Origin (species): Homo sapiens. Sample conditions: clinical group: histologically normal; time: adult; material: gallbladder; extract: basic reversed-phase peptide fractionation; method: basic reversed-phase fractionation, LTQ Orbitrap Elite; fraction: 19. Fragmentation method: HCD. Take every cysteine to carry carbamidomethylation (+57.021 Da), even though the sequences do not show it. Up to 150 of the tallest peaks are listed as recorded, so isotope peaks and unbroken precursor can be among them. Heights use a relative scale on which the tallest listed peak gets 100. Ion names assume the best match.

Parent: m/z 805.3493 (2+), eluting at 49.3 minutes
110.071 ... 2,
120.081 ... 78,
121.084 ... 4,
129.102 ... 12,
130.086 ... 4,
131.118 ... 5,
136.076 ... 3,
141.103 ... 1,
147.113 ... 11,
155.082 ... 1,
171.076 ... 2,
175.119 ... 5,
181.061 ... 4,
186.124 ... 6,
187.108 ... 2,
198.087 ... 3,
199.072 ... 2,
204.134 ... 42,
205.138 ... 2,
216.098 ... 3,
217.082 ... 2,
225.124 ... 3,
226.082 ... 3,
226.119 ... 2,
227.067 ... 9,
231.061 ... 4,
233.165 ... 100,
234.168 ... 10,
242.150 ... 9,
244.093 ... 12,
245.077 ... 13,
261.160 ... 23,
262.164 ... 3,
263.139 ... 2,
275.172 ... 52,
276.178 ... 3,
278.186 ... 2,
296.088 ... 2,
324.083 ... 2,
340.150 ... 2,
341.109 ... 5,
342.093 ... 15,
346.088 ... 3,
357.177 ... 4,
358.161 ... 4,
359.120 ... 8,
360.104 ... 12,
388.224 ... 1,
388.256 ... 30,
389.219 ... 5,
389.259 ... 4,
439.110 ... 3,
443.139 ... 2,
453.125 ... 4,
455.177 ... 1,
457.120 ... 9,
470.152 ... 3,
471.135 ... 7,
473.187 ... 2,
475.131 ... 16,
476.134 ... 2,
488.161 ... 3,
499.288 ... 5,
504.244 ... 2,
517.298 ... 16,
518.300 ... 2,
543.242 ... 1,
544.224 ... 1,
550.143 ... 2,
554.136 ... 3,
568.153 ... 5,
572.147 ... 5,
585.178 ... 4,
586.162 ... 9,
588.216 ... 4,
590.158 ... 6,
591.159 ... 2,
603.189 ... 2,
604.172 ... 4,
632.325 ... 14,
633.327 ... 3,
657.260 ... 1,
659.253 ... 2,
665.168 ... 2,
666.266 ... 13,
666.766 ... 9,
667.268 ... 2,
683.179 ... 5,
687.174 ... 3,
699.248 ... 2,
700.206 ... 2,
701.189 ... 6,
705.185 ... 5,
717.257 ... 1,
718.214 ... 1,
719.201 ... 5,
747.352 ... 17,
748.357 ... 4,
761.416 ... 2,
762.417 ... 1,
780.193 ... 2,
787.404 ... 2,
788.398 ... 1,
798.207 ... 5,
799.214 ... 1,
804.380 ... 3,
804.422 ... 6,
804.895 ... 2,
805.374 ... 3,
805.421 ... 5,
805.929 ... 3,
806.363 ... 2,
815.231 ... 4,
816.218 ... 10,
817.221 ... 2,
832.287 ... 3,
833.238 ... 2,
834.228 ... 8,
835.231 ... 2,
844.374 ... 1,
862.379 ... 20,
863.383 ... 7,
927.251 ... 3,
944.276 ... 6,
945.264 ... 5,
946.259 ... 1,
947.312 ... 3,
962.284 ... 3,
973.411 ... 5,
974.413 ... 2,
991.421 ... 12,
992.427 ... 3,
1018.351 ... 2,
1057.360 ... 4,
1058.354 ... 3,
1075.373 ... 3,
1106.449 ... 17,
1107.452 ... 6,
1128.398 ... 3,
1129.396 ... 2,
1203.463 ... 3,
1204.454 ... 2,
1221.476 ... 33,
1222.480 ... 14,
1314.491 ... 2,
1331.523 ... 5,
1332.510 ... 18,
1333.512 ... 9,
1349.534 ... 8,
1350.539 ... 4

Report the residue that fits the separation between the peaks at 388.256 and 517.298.
The residue mass of glutamate (E) is 129.043, which matches the gap of 129.042.

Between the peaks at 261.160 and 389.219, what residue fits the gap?
Measured gap 128.059 versus residue mass 128.059: a match to glutamine (Q).

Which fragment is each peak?
120.081 -> imm. F, 121.084 -> imm. F 13C, 129.102 -> y1-H2O, 130.086 -> y1-NH3, 147.113 -> y1, 186.124 -> y2-H2O, 187.108 -> y2-NH3, 204.134 -> y2, 205.138 -> y2 13C, 216.098 -> internal-QD-CO, 217.082 -> internal-DE-CO, 227.067 -> internal-DE-H2O, 231.061 -> internal-DD, 233.165 -> a2, 234.168 -> a2 13C, 242.150 -> internal-LQ, 244.093 -> internal-QD, 245.077 -> internal-DE, 261.160 -> b2, 262.164 -> b2 13C, 275.172 -> y3, 276.178 -> y3 13C, 340.150 -> internal-DEL-H2O, 342.093 -> internal-DDE-H2O, 346.088 -> internal-DDD, 357.177 -> internal-LQD, 358.161 -> internal-DEL, 359.120 -> internal-QDD, 360.104 -> internal-DDE, 388.256 -> y4, 389.219 -> b3, 389.259 -> y4 13C, 473.187 -> internal-DDEL, 475.131 -> internal-DDED, 476.134 -> internal-DDED 13C, 488.161 -> internal-QDDE, 499.288 -> y5-H2O, 504.244 -> b4, 517.298 -> y5, 518.300 -> y5 13C, 632.325 -> y6, 633.327 -> y6 13C, 666.266 -> y12-H2O++, 666.766 -> y12-H2O++ 13C, 667.268 -> y12-H2O++ 13C2, 747.352 -> y7, 748.357 -> y7 13C, 844.374 -> y8-H2O, 862.379 -> y8, 863.383 -> y8 13C, 973.411 -> y9-H2O, 974.413 -> y9-H2O 13C, 991.421 -> y9, 992.427 -> y9 13C, 1106.449 -> y10, 1107.452 -> y10 13C, 1203.463 -> y11-H2O, 1221.476 -> y11, 1222.480 -> y11 13C, 1331.523 -> y12-H2O, 1332.510 -> y12-NH3, 1333.512 -> y12-NH3 13C, 1349.534 -> y12, 1350.539 -> y12 13C

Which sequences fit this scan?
{"FLQDDEDDDELAGK": "firm"}